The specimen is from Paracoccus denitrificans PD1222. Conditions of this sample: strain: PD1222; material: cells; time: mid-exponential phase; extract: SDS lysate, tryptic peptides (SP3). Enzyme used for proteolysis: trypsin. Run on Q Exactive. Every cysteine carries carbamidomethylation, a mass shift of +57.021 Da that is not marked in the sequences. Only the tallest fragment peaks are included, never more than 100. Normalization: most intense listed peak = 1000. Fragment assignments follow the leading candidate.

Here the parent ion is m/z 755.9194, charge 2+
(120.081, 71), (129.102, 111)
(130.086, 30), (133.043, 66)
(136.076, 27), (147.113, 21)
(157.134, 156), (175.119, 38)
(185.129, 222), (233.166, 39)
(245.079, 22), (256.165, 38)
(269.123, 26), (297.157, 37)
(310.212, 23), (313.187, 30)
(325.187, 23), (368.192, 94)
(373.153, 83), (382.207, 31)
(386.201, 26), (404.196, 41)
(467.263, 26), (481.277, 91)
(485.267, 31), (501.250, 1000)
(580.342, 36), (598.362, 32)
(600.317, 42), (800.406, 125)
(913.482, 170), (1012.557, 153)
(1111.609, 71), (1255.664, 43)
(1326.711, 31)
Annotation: y1 147.113; y3 404.196; y4 501.250; y5 600.317; y7 800.406; y8 913.482; y9 1012.557; y10 1111.609; y12 1255.664; y13 1326.711; b2 185.129; b3 256.165; b4 313.187; b7 598.362; y1-H2O 129.102; y1-NH3 130.086; b5-H2O 382.207; b6-H2O 481.277; b7-H2O 580.342; a2 157.134; imm(C(cam)) 133.043
Best match: IAAGSVVLAEVPPCK (0.99)
Chemical formula: C67H115N17O20S
Calculated mass: 1509.8225 Da
Backbone bonds with an ion: 11 of 14
Neutral mass: 1509.824 Da